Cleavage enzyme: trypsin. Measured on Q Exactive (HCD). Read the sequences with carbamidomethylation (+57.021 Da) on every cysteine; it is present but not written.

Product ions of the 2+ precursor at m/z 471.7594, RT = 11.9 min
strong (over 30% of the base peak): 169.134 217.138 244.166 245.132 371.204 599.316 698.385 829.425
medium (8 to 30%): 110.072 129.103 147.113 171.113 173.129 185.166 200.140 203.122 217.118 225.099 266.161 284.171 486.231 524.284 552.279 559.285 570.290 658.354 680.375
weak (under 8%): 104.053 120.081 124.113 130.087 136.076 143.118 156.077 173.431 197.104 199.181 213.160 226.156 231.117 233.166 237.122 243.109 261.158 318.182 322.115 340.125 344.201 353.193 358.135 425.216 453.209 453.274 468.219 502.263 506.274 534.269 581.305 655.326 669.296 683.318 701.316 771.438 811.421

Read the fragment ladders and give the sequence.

Neutral precursor mass: 941.504 Da, from m/z 471.7594 at charge 2+.

y ions in order from the C-terminus, measured from water plus a proton (19.018):
y1 147.113: +128.095 = K
y2 284.171: +137.058 = H
y3 371.204: +87.033 = S
y4 486.231: +115.027 = D
y5 599.316: +113.085 = L/I
y6 698.385: +99.069 = V
y7 829.425: +131.040 = M
Delta mass, final y ion to intact peptide (MH+): 113.09 = L/I

Here is the b series, read from the N-terminus and starting from a proton (1.007):
b2 245.132: +244.125 = possibly F + P, or L/I + M (order not shown)
b3 344.201: +99.069 = V

The matched sequence, IMVLDSHK, has a theoretical mass of 941.500 Da. The mass differences alone cannot distinguish L from I.

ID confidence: 0.99
Peak assignments:
ion	m/z
immonium M	104.053
immonium H	110.072
y1-H2O	129.103
y1-NH3	130.087
y1	147.113
VL-CO internal	185.166
SH-CO internal	197.104
MV-CO internal	203.122
VL internal	213.160
a2	217.138
SH internal	225.099
MV internal	231.117
b2	245.132
y2-H2O	266.161
y2	284.171
DSH-H2O internal	322.115
DSH internal	340.125
b3	344.201
y3-H2O	353.193
y3	371.204
LDSH internal	453.209
y4-H2O	468.219
y4	486.231
y5-H2O	581.305
y5	599.316
y6-H2O	680.375
y6	698.385
y7-H2O	811.421
y7	829.425